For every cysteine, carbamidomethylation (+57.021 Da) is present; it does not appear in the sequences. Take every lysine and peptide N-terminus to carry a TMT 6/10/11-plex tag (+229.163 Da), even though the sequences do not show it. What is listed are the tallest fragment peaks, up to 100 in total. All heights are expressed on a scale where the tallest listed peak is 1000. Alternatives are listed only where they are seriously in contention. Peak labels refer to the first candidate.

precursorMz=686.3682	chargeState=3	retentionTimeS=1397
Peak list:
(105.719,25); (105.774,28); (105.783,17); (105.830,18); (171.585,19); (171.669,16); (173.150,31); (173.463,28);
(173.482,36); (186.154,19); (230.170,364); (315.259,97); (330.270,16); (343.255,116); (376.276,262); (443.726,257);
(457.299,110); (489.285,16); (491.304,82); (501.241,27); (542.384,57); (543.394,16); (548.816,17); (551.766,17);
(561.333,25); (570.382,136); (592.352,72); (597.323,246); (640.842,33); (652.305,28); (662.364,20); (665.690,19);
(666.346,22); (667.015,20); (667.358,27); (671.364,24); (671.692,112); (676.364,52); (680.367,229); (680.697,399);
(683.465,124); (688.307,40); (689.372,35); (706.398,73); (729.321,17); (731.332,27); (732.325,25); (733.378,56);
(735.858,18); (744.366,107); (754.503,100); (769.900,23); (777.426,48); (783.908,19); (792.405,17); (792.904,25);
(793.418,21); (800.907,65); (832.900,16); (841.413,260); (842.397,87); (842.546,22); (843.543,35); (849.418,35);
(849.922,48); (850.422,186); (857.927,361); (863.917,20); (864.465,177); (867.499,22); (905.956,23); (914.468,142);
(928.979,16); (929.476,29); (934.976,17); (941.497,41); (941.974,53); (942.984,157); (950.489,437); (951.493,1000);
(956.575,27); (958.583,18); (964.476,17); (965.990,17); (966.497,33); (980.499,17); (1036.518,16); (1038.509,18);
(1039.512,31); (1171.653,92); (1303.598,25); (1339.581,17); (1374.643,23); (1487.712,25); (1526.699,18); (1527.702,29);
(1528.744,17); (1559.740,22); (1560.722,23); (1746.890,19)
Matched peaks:
y1+: 376.28
y2+: 491.30
y3+: 592.35
y4+: 706.40
y5+: 777.43
y6+: 864.47
y7++: 501.24
y8++: 551.77
y10+: 1303.60
y10++: 652.31
y11+: 1374.64
y12+: 1487.71
y12++: 744.37
y13++: 800.91
y14++: 857.93
b1+: 343.26
b2+: 457.30
b3+: 570.38
b4+: 683.47
b5+: 754.50
y4-NH3+: 689.37
y12-NH3++: 735.86
y14-NH3++: 849.42
a1+: 315.26
a3+: 542.38
p-H2O+++: 680.37
p-NH3+++: 680.70
whole tag: 230.17
y14-NH3++ iso1: 849.92
Interpretation: INILASNTDSANTDK and a sodium ion in place of a proton (+21.982 Da), position not fixed by the fragments (probable)
Measured neutral mass: 2056.083 Da

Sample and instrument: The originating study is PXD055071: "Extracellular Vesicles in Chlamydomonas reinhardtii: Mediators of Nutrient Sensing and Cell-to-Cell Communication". Biological source: Chlamydomonas reinhardtii. Sample details: material: extracellular vesicles from culture medium. Protein cleavage by trypsin. For these measurements the instrument was Orbitrap Fusion and fragmentation was done by HCD.